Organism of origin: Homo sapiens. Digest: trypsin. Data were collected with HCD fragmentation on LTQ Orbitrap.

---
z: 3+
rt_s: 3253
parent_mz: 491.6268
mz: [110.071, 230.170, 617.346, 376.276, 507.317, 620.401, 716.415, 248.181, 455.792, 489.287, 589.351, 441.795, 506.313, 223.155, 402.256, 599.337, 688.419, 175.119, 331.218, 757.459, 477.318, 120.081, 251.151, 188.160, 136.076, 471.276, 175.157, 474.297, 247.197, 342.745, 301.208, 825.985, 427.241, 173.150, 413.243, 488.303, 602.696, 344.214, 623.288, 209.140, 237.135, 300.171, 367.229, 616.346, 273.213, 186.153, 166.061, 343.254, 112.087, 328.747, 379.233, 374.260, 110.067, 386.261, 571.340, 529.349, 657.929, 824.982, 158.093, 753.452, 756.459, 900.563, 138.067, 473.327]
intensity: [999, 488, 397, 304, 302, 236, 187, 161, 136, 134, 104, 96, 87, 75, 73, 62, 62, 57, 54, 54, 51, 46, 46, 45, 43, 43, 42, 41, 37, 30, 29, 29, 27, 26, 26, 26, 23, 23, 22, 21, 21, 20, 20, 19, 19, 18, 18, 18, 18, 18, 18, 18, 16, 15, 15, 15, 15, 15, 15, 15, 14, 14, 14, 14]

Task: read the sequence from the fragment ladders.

The neutral mass calculated from the precursor m/z 491.6268 and charge 3+ is 1471.859 Da.

The y ions, taken from the C-terminus, build up from water plus a proton (19.018):
y1 376.276: +357.258 = K(+229.16)
y2 507.317: +131.041 = M
y3 620.401: +113.084 = L/I
y4 757.459: +137.058 = H
Remainder from the last y ion to MH+: 715.41 = a stretch of undetermined residues

b fragments, read from the N-terminus, starting with one proton (1.007):
b1 331.218: +330.211 = T with the terminal +229.16
b2 402.256: +71.038 = A
b3 489.287: +87.031 = S
b4 617.346: +128.059 = Q
b5 716.415: +99.069 = V

Answer: the peptide is (+229.16)-TASQVHLMK(+229.16), with calculated mass 1471.859 Da. Note that the steps do not separate L from I.

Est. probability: 0.99
Peak annotations: 110.071 is imm. H; 209.140 is internal VH-CO; 223.155 is internal HL-CO; 230.170 is tag ion; 237.135 is internal VH; 251.151 is internal HL; 331.218 is b1; 374.260 is a2; 376.276 is y1; 379.233 is y4^2+; 402.256 is b2; 427.241 is b6^2+; 471.276 is b3-H2O; 489.287 is b3; 507.317 is y2; 589.351 is a4; 599.337 is b4-H2O; 617.346 is b4; 620.401 is y3; 688.419 is a5; 716.415 is b5; 757.459 is y4